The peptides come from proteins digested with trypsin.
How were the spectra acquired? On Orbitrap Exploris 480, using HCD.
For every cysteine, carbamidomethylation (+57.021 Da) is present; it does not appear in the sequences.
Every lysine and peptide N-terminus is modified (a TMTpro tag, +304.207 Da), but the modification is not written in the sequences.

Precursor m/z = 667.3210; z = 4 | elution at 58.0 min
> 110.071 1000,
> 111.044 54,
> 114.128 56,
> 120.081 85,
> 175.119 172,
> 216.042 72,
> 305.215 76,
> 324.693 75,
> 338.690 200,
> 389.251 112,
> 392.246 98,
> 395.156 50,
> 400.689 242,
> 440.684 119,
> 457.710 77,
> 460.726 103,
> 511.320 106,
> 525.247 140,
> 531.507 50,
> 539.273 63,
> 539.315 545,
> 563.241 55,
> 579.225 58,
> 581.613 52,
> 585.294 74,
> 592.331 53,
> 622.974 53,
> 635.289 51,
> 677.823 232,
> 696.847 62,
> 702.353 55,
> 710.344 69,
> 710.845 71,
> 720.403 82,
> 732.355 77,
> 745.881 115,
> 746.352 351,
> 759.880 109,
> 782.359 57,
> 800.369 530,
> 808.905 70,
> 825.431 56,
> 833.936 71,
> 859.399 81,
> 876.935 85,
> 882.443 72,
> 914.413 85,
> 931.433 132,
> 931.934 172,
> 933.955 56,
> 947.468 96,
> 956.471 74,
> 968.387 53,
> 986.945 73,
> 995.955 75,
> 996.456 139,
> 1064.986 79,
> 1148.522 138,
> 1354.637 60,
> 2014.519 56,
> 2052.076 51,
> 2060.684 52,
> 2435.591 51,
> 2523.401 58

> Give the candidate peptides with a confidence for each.
SFHEDEVDRVPHNPY[+79.9663]ATLR 0.99

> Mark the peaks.
- immonium H, 110.071
- immonium F, 120.081
- y1, 175.119
- immonium Y(ph), 216.042
- tag ion, 305.215
- b3^2+, 338.690
- y3, 389.251
- b1, 392.246
- y6^2+, 400.689
- y7^2+, 457.710
- b5^2+, 460.726
- a2, 511.320
- b6^2+, 525.247
- b11^3+, 539.273
- b2, 539.315
- b13^3+, 622.974
- y11^2+, 702.353
- b9^2+, 710.344
- b9^2+ isotope, 710.845
- b10^2+, 759.880
- y6-H2O, 782.359
- y6, 800.369
- b12^2+, 876.935
- y7, 914.413
- y15^2+, 931.433
- y15^2+ isotope, 931.934
- b13^2+, 933.955
- y16-H2O^2+, 986.945
- y16^2+, 995.955
- y16^2+ isotope, 996.456
- y9, 1148.522

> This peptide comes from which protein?
FERM domain-containing protein 4B (FRMD4B, Q9Y2L6), residues 856 to 874.

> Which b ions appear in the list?
b1, b2, b3, b5, b6, b9, b10, b11, b12 and b13.